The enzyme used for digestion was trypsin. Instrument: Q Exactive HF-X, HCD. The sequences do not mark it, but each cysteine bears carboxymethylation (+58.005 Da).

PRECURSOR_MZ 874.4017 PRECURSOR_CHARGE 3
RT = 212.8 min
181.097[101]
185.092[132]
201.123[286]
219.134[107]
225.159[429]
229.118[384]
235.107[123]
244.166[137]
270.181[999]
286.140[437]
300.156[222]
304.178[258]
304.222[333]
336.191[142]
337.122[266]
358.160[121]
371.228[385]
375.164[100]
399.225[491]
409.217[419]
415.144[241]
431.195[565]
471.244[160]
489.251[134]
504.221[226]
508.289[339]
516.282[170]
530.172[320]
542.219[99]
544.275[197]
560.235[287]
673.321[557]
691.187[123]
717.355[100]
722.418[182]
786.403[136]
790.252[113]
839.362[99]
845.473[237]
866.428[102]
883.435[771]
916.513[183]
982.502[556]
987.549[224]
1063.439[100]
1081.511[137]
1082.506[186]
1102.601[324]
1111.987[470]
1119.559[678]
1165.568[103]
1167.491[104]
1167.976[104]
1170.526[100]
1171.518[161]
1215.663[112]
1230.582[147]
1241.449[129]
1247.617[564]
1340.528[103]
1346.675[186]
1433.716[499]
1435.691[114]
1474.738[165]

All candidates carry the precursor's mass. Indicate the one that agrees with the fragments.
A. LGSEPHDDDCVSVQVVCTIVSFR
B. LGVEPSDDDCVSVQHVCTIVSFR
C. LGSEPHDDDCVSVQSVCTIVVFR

B, that is, LGVEPSDDDCVSVQHVCTIVSFR.

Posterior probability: 0.99
Annotation: [(185.092, "int(PS)"), (201.123, "int(VE-CO)"), (229.118, "int(VE)"), (235.107, "int(SF)"), (270.181, "b3"), (286.140, "int(GVE)"), (304.178, "y2-H2O"), (371.228, "a4"), (399.225, "b4"), (409.217, "y3"), (415.144, "int(PSDD)"), (508.289, "y4"), (530.172, "int(PSDDD)"), (691.187, "int(PSDDDC)"), (717.355, "y12^2+"), (722.418, "y6"), (883.435, "y7"), (982.502, "y8"), (1111.987, "y19^2+"), (1119.559, "y9"), (1230.582, "y10-NH3"), (1247.617, "y10"), (1346.675, "y11"), (1433.716, "y12")]